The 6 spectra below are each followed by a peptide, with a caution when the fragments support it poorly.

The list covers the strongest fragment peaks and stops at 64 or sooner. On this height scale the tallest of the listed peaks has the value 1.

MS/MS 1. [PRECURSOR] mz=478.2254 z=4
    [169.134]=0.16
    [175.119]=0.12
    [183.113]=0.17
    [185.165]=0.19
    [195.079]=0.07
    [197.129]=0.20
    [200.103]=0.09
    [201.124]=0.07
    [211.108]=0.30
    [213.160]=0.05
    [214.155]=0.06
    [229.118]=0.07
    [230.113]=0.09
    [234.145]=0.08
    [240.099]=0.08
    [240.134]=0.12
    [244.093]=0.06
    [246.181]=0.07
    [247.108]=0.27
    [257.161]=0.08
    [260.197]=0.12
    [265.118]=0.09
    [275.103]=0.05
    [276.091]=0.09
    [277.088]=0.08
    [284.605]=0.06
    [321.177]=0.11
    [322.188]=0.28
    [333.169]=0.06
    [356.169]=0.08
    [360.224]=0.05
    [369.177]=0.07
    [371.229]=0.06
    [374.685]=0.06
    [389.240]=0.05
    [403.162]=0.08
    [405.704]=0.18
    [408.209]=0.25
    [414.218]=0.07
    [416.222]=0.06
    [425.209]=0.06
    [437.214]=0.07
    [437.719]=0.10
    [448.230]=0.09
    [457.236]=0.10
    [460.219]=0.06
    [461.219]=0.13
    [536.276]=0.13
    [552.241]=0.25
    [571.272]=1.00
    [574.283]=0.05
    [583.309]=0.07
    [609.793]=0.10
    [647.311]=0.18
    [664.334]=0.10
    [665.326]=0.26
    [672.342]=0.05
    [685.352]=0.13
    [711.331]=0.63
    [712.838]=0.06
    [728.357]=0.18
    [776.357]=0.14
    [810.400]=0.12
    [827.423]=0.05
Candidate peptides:
1) LDQEMEQLNHH(cam)TTTR (speculative, 35%)
Neutral mass: 1908.872 Da
Fragment ions:
    [169.134]=0.16 (?)
    [175.119]=0.12 (y_1)
    [183.113]=0.17 (?)
    [185.165]=0.19 (?)
    [195.079]=0.07 (?)
    [197.129]=0.20 (?)
    [200.103]=0.09 (?)
    [201.124]=0.07 (a_2)
    [211.108]=0.30 (b_2-H2O)
    [213.160]=0.05 (?)
    [214.155]=0.06 (?)
    [229.118]=0.07 (b_2)
    [230.113]=0.09 (?)
    [234.145]=0.08 (?)
    [240.099]=0.08 (?)
    [240.134]=0.12 (?)
    [244.093]=0.06 (?)
    [246.181]=0.07 (?)
    [247.108]=0.27 (?)
    [257.161]=0.08 (?)
    [260.197]=0.12 (?)
    [265.118]=0.09 (?)
    [275.103]=0.05 (?)
    [276.091]=0.09 (?)
    [277.088]=0.08 (?)
    [284.605]=0.06 (?)
    [321.177]=0.11 (?)
    [322.188]=0.28 (?)
    [333.169]=0.06 (?)
    [356.169]=0.08 (?)
    [360.224]=0.05 (?)
    [369.177]=0.07 (?)
    [371.229]=0.06 (?)
    [374.685]=0.06 (?)
    [389.240]=0.05 (?)
    [403.162]=0.08 (?)
    [405.704]=0.18 (?)
    [408.209]=0.25 (?)
    [414.218]=0.07 (?)
    [416.222]=0.06 (?)
    [425.209]=0.06 (?)
    [437.214]=0.07 (?)
    [437.719]=0.10 (?)
    [448.230]=0.09 (?)
    [457.236]=0.10 (?)
    [460.219]=0.06 (?)
    [461.219]=0.13 (?)
    [536.276]=0.13 (?)
    [552.241]=0.25 (?)
    [571.272]=1.00 (?)
    [574.283]=0.05 (y_9-NH3^2)
    [583.309]=0.07 (?)
    [609.793]=0.10 (?)
    [647.311]=0.18 (?)
    [664.334]=0.10 (?)
    [665.326]=0.26 (?)
    [672.342]=0.05 (y_5)
    [685.352]=0.13 (?)
    [711.331]=0.63 (?)
    [712.838]=0.06 (y_11^2)
    [728.357]=0.18 (?)
    [776.357]=0.14 (?)
    [810.400]=0.12 (?)
    [827.423]=0.05 (?)

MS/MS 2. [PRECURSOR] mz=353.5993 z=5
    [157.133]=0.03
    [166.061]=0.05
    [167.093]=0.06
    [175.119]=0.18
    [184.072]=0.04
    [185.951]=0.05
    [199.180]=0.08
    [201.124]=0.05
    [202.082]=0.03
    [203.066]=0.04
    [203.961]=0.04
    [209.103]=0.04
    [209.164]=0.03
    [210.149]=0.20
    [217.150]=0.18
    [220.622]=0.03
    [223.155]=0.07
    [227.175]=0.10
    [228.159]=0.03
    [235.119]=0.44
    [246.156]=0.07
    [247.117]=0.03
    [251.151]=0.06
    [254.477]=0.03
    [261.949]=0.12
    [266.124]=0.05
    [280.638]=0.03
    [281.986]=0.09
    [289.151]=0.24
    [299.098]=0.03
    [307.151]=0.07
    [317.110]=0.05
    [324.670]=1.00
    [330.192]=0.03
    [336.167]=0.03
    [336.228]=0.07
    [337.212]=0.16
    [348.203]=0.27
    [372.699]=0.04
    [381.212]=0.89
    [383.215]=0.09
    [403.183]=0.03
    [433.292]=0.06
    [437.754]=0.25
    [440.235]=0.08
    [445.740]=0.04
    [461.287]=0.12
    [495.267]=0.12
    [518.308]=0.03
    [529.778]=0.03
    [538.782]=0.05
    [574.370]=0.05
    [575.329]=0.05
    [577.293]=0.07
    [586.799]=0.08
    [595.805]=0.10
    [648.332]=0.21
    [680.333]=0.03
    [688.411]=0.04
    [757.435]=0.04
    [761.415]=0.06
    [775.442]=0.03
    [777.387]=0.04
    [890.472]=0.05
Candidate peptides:
1) LPHIIGGSDLIAHH(cam)AR (fair, 65%)
2) LPHIIGGSDLIAH(cam)HAR (speculative, 20%)
Neutral mass: 1762.960 Da
Fragment ions under the best match:
    [157.133]=0.03 (?)
    [166.061]=0.05 (?)
    [167.093]=0.06 (?)
    [175.119]=0.18 (y_1)
    [184.072]=0.04 (internal-GGS-H2O)
    [185.951]=0.05 (?)
    [199.180]=0.08 (internal-II-CO)
    [201.124]=0.05 (?)
    [202.082]=0.03 (internal-GGS)
    [203.066]=0.04 (internal-SD)
    [203.961]=0.04 (?)
    [209.103]=0.04 (internal-AH)
    [209.164]=0.03 (?)
    [210.149]=0.20 (?)
    [217.150]=0.18 (?)
    [220.622]=0.03 (y_3^2)
    [223.155]=0.07 (internal-HI-CO)
    [227.175]=0.10 (internal-II)
    [228.159]=0.03 (?)
    [235.119]=0.44 (internal-PH)
    [246.156]=0.07 (y_2)
    [247.117]=0.03 (?)
    [251.151]=0.06 (internal-HI)
    [254.477]=0.03 (y_6^3)
    [261.949]=0.12 (?)
    [266.124]=0.05 (internal-H(cam)A)
    [280.638]=0.03 (y_4-NH3^2)
    [281.986]=0.09 (?)
    [289.151]=0.24 (y_4^2)
    [299.098]=0.03 (?)
    [307.151]=0.07 (?)
    [317.110]=0.05 (internal-GGSD)
    [324.670]=1.00 (y_5^2)
    [330.192]=0.03 (b_3-H2O)
    [336.167]=0.03 (?)
    [336.228]=0.07 (?)
    [337.212]=0.16 (?)
    [348.203]=0.27 (b_3)
    [372.699]=0.04 (y_6-NH3^2)
    [381.212]=0.89 (y_6^2)
    [383.215]=0.09 (?)
    [403.183]=0.03 (internal-AHH(cam))
    [433.292]=0.06 (a_4)
    [437.754]=0.25 (y_7^2)
    [440.235]=0.08 (y_3)
    [445.740]=0.04 (b_9^2)
    [461.287]=0.12 (b_4)
    [495.267]=0.12 (y_8^2)
    [518.308]=0.03 (internal-PHIIG)
    [529.778]=0.03 (y_9-H2O^2)
    [538.782]=0.05 (y_9^2)
    [574.370]=0.05 (b_5)
    [575.329]=0.05 (internal-PHIIGG)
    [577.293]=0.07 (y_4)
    [586.799]=0.08 (y_11-H2O^2)
    [595.805]=0.10 (y_11^2)
    [648.332]=0.21 (y_5)
    [680.333]=0.03 (?)
    [688.411]=0.04 (b_7)
    [757.435]=0.04 (b_8-H2O)
    [761.415]=0.06 (y_6)
    [775.442]=0.03 (b_8)
    [777.387]=0.04 (?)
    [890.472]=0.05 (b_9)

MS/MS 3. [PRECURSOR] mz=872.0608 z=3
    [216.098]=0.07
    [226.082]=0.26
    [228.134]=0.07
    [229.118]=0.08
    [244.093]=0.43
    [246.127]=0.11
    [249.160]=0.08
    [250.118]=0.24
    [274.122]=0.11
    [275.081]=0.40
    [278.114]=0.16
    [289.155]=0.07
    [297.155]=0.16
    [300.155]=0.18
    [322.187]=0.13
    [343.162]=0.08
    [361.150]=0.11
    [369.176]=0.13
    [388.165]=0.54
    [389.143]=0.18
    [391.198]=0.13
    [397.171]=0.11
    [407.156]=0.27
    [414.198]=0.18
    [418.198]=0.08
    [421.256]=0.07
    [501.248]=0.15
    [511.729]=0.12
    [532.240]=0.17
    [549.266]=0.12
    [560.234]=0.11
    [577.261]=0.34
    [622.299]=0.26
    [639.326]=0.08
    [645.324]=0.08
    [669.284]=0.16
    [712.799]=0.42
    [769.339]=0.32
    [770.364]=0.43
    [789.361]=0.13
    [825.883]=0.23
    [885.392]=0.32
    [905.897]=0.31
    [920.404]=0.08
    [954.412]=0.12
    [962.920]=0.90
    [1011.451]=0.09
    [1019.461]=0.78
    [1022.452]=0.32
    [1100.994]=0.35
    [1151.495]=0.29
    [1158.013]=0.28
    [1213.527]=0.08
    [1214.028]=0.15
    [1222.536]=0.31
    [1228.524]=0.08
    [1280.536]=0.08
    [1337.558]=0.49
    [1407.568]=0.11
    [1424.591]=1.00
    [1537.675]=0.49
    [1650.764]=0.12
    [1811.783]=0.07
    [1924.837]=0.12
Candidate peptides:
1) AVENYINC(cam)LLSGEEHDMW(diox)VFR (good, 90%)
Precursor mass error: -0.9 ppm
Backbone bonds with an ion: 18 of 20
Neutral mass: 2613.161 Da
Residues the ladder does not order: A1-V2, F20-R21
Fragment ions:
    [216.098]=0.07 (internal-EN-CO)
    [226.082]=0.26 (internal-EN-H2O)
    [228.134]=0.07 (internal-IN)
    [229.118]=0.08 (internal-VE)
    [244.093]=0.43 (internal-EN)
    [246.127]=0.11 (internal-C(cam)L-CO)
    [249.160]=0.08 (?)
    [250.118]=0.24 (internal-NY-CO)
    [274.122]=0.11 (internal-C(cam)L)
    [275.081]=0.40 (internal-NC(cam))
    [278.114]=0.16 (internal-NY)
    [289.155]=0.07 (?)
    [297.155]=0.16 (?)
    [300.155]=0.18 (b_3)
    [322.187]=0.13 (y_2)
    [343.162]=0.08 (internal-VEN)
    [361.150]=0.11 (?)
    [369.176]=0.13 (?)
    [388.165]=0.54 (internal-INC(cam))
    [389.143]=0.18 (internal-ENY-H2O)
    [391.198]=0.13 (internal-NYI)
    [397.171]=0.11 (b_4-NH3)
    [407.156]=0.27 (internal-ENY)
    [414.198]=0.18 (b_4)
    [418.198]=0.08 (?)
    [421.256]=0.07 (y_3)
    [501.248]=0.15 (internal-INC(cam)L)
    [511.729]=0.12 (y_7^2)
    [532.240]=0.17 (?)
    [549.266]=0.12 (a_5)
    [560.234]=0.11 (b_5-NH3)
    [577.261]=0.34 (b_5)
    [622.299]=0.26 (y_4-NH3)
    [639.326]=0.08 (y_4)
    [645.324]=0.08 (?)
    [669.284]=0.16 (y_10^2)
    [712.799]=0.42 (y_11^2)
    [769.339]=0.32 (y_12^2)
    [770.364]=0.43 (y_5)
    [789.361]=0.13 (?)
    [825.883]=0.23 (y_13^2)
    [885.392]=0.32 (y_6)
    [905.897]=0.31 (y_14^2)
    [920.404]=0.08 (?)
    [954.412]=0.12 (y_15-NH3^2)
    [962.920]=0.90 (y_15^2)
    [1011.451]=0.09 (?)
    [1019.461]=0.78 (y_16^2)
    [1022.452]=0.32 (y_7)
    [1100.994]=0.35 (y_17^2)
    [1151.495]=0.29 (y_8)
    [1158.013]=0.28 (y_18^2)
    [1213.527]=0.08 (y_19-H2O^2)
    [1214.028]=0.15 (y_19-NH3^2)
    [1222.536]=0.31 (y_19^2)
    [1228.524]=0.08 (?)
    [1280.536]=0.08 (y_9)
    [1337.558]=0.49 (y_10)
    [1407.568]=0.11 (y_11-NH3)
    [1424.591]=1.00 (y_11)
    [1537.675]=0.49 (y_12)
    [1650.764]=0.12 (y_13)
    [1811.783]=0.07 (?)
    [1924.837]=0.12 (y_15)

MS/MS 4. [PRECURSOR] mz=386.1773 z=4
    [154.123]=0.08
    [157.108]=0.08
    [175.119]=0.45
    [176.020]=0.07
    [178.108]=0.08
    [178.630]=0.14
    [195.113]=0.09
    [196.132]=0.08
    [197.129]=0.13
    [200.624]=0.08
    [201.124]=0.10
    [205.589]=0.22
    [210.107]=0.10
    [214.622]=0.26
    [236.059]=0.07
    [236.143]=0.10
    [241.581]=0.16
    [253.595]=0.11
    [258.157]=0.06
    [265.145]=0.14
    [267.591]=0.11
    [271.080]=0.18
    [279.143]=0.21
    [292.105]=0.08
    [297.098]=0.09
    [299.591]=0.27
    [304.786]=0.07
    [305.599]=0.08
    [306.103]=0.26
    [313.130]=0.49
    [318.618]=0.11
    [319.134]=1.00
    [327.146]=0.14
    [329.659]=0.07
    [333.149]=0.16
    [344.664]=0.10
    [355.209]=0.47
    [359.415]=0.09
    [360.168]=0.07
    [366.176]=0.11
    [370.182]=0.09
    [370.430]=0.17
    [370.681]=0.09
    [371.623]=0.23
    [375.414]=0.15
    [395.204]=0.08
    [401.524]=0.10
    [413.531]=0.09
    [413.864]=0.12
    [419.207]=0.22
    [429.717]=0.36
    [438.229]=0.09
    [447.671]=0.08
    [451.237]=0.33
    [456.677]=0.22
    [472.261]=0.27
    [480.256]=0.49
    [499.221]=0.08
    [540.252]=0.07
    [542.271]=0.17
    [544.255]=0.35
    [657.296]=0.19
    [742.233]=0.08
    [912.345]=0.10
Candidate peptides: unassigned
Neutral mass: 1540.680 Da

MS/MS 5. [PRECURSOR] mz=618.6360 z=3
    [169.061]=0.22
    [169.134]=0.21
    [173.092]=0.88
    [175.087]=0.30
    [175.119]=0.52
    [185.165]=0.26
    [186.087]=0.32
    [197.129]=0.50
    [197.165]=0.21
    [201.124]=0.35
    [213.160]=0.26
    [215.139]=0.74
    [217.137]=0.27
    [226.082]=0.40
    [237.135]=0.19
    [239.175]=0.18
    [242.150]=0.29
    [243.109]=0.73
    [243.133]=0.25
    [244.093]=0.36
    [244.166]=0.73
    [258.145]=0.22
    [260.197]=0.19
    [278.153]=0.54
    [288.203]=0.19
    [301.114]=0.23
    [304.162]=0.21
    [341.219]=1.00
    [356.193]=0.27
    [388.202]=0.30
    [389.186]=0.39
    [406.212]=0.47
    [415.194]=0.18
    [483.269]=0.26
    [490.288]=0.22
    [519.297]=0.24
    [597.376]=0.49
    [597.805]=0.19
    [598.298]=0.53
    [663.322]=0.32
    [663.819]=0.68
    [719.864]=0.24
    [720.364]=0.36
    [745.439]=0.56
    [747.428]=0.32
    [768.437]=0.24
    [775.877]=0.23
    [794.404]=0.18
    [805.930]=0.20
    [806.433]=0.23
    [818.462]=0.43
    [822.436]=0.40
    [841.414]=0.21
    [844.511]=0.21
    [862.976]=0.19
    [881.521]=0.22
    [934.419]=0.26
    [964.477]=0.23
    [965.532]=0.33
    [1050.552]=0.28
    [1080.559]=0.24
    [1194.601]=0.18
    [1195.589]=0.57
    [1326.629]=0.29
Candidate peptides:
1) TANQLMN(deam)DFAEKETLK (firm, 98%)
Precursor mass error: -0.8 ppm
Backbone bonds with an ion: 10 of 15
Neutral mass: 1852.886 Da
Residues the ladder does not order: T1-A2, N3-Q4, E11-K12, E13-T14, L15-K16
Fragment ions:
    [169.061]=0.22 (?)
    [169.134]=0.21 (?)
    [173.092]=0.88 (b_2)
    [175.087]=0.30 (?)
    [175.119]=0.52 (?)
    [185.165]=0.26 (?)
    [186.087]=0.32 (?)
    [197.129]=0.50 (?)
    [197.165]=0.21 (?)
    [201.124]=0.35 (?)
    [213.160]=0.26 (?)
    [215.139]=0.74 (?)
    [217.137]=0.27 (?)
    [226.082]=0.40 (?)
    [237.135]=0.19 (y_4-NH3^2)
    [239.175]=0.18 (?)
    [242.150]=0.29 (?)
    [243.109]=0.73 (?)
    [243.133]=0.25 (?)
    [244.093]=0.36 (?)
    [244.166]=0.73 (?)
    [258.145]=0.22 (?)
    [260.197]=0.19 (y_2)
    [278.153]=0.54 (?)
    [288.203]=0.19 (?)
    [301.114]=0.23 (?)
    [304.162]=0.21 (?)
    [341.219]=1.00 (?)
    [356.193]=0.27 (internal-NQL)
    [388.202]=0.30 (?)
    [389.186]=0.39 (?)
    [406.212]=0.47 (?)
    [415.194]=0.18 (b_4)
    [483.269]=0.26 (y_8^2)
    [490.288]=0.22 (y_4)
    [519.297]=0.24 (?)
    [597.376]=0.49 (?)
    [597.805]=0.19 (?)
    [598.298]=0.53 (y_10^2)
    [663.322]=0.32 (?)
    [663.819]=0.68 (y_11^2)
    [719.864]=0.24 (?)
    [720.364]=0.36 (y_12^2)
    [745.439]=0.56 (?)
    [747.428]=0.32 (y_6)
    [768.437]=0.24 (?)
    [775.877]=0.23 (y_13-NH3^2)
    [794.404]=0.18 (?)
    [805.930]=0.20 (?)
    [806.433]=0.23 (?)
    [818.462]=0.43 (y_7)
    [822.436]=0.40 (?)
    [841.414]=0.21 (y_14^2)
    [844.511]=0.21 (?)
    [862.976]=0.19 (?)
    [881.521]=0.22 (?)
    [934.419]=0.26 (?)
    [964.477]=0.23 (?)
    [965.532]=0.33 (y_8)
    [1050.552]=0.28 (?)
    [1080.559]=0.24 (y_9)
    [1194.601]=0.18 (?)
    [1195.589]=0.57 (y_10)
    [1326.629]=0.29 (y_11)

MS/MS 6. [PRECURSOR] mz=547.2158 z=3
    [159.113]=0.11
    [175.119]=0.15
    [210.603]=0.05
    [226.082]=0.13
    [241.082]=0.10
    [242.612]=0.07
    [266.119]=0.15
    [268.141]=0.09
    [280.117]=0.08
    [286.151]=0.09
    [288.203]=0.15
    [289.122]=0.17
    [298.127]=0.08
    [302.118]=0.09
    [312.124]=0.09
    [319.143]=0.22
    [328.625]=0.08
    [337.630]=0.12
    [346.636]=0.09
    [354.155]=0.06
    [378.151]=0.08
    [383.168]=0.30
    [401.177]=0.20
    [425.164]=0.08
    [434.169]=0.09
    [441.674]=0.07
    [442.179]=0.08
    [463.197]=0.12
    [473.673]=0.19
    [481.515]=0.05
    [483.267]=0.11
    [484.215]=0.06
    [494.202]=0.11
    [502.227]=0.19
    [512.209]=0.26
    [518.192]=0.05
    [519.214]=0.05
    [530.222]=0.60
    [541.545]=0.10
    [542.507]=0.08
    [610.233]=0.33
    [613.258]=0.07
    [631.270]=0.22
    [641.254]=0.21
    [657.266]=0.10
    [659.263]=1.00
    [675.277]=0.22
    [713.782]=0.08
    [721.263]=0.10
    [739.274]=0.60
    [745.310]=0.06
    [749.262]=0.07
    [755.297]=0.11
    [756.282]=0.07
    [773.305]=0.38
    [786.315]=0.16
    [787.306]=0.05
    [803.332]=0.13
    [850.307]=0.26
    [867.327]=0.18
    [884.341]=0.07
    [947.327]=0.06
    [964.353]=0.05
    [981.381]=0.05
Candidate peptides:
1) ERDEENQEM(ox)S(-h2o)SC(cam)K (tentative, 45%)
2) ERDEENQEM(ox)SS(-h2o)C(cam)K (tentative, 45%)
Neutral mass: 1638.626 Da
Fragment ions under the best match:
    [159.113]=0.11 (?)
    [175.119]=0.15 (?)
    [210.603]=0.05 (?)
    [226.082]=0.13 (?)
    [241.082]=0.10 (?)
    [242.612]=0.07 (?)
    [266.119]=0.15 (?)
    [268.141]=0.09 (b_2-H2O)
    [280.117]=0.08 (?)
    [286.151]=0.09 (b_2)
    [288.203]=0.15 (?)
    [289.122]=0.17 (?)
    [298.127]=0.08 (?)
    [302.118]=0.09 (?)
    [312.124]=0.09 (?)
    [319.143]=0.22 (?)
    [328.625]=0.08 (?)
    [337.630]=0.12 (?)
    [346.636]=0.09 (?)
    [354.155]=0.06 (?)
    [378.151]=0.08 (b_6-H2O^2)
    [383.168]=0.30 (b_3-H2O)
    [401.177]=0.20 (b_3)
    [425.164]=0.08 (y_7-H2O^2)
    [434.169]=0.09 (y_7^2)
    [441.674]=0.07 (?)
    [442.179]=0.08 (b_7-H2O^2)
    [463.197]=0.12 (y_4)
    [473.673]=0.19 (?)
    [481.515]=0.05 (?)
    [483.267]=0.11 (?)
    [484.215]=0.06 (?)
    [494.202]=0.11 (?)
    [502.227]=0.19 (a_4)
    [512.209]=0.26 (b_4-H2O)
    [518.192]=0.05 (?)
    [519.214]=0.05 (?)
    [530.222]=0.60 (b_4)
    [541.545]=0.10 (parent-NH3^3)
    [542.507]=0.08 (?)
    [610.233]=0.33 (y_5)
    [613.258]=0.07 (?)
    [631.270]=0.22 (a_5)
    [641.254]=0.21 (b_5-H2O)
    [657.266]=0.10 (?)
    [659.263]=1.00 (b_5)
    [675.277]=0.22 (y_6-CH4SO)
    [713.782]=0.08 (?)
    [721.263]=0.10 (y_6-H2O)
    [739.274]=0.60 (y_6)
    [745.310]=0.06 (a_6)
    [749.262]=0.07 (?)
    [755.297]=0.11 (b_6-H2O)
    [756.282]=0.07 (b_6-NH3)
    [773.305]=0.38 (b_6)
    [786.315]=0.16 (?)
    [787.306]=0.05 (?)
    [803.332]=0.13 (y_7-CH4SO)
    [850.307]=0.26 (y_7-NH3)
    [867.327]=0.18 (y_7)
    [884.341]=0.07 (b_7-NH3)
    [947.327]=0.06 (?)
    [964.353]=0.05 (y_8-NH3)
    [981.381]=0.05 (y_8)

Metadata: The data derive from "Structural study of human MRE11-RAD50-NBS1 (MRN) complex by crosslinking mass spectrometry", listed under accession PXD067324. The sample under study is from Homo sapiens. Digestion protease: trypsin. Instrument = Orbitrap Exploris 480. The peak lists were processed by MaxQuant, which moves fragments of known charge to their 1+ m/z.